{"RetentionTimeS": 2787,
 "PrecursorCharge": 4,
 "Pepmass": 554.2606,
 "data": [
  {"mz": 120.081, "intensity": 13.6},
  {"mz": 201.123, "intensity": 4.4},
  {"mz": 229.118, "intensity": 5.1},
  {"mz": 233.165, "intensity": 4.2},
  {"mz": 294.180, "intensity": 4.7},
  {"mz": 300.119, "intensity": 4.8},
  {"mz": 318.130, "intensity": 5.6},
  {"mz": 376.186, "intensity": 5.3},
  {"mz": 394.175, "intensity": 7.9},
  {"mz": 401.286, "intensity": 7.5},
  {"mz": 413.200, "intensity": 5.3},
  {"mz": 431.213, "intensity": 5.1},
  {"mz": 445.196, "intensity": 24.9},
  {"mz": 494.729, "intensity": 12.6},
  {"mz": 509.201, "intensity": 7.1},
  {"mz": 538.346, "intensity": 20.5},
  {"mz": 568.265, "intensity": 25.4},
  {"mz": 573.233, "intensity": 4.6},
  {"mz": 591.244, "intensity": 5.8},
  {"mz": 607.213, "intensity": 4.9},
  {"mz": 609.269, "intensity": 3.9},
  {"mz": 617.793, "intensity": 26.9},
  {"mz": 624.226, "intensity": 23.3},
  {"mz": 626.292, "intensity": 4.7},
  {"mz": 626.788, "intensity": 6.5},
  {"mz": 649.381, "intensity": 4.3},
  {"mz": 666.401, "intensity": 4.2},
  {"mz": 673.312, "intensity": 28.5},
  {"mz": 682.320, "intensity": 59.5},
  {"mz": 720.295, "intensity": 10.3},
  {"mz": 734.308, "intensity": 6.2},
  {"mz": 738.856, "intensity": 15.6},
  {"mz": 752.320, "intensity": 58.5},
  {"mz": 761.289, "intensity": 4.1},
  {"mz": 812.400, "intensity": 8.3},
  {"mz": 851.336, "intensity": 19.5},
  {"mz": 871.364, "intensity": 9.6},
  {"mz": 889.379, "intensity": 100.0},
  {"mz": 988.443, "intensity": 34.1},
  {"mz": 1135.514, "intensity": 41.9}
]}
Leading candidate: TDTLC(cam)FIEVFVHKDDC(cam)SK
Probability: 99%
Mods: carbamidomethylation on C5 and carbamidomethylation on C16 | Error: +0.0 ppm | Share of listed intensity explained: 87% | Protein match: pyruvate decarboxylase (PPAR00522_LOCUS19080, A0A7S0VED7) | Position in protein: 533-550 | Neutral mass: 2213.013 Da
Ions assigned: 120.081 immonium F, 201.123 int(EV-CO), 229.118 int(EV), 300.119 b3-H2O, 318.130 b3, 376.186 int(EVF), 394.175 y3, 413.200 b4-H2O, 431.213 b4, 445.196 y7^2+, 494.729 y8^2+, 509.201 y4, 568.265 y9^2+, 573.233 b5-H2O, 591.244 b5, 607.213 y5-NH3, 617.793 y10^2+, 624.226 y5, 673.312 y11-H2O^2+, 682.320 y11^2+, 720.295 b6-H2O, 734.308 y6-H2O, 738.856 y12^2+, 752.320 y6, 812.400 y13^2+, 871.364 y7-H2O, 889.379 y7, 988.443 y8, 1135.514 y9

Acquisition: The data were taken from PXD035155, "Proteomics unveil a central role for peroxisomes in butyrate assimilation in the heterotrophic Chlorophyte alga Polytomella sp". Source organism: Polytomella sp. SAG 198.80. The digest was prepared with trypsin. Mass spectrometer: Q Exactive HF.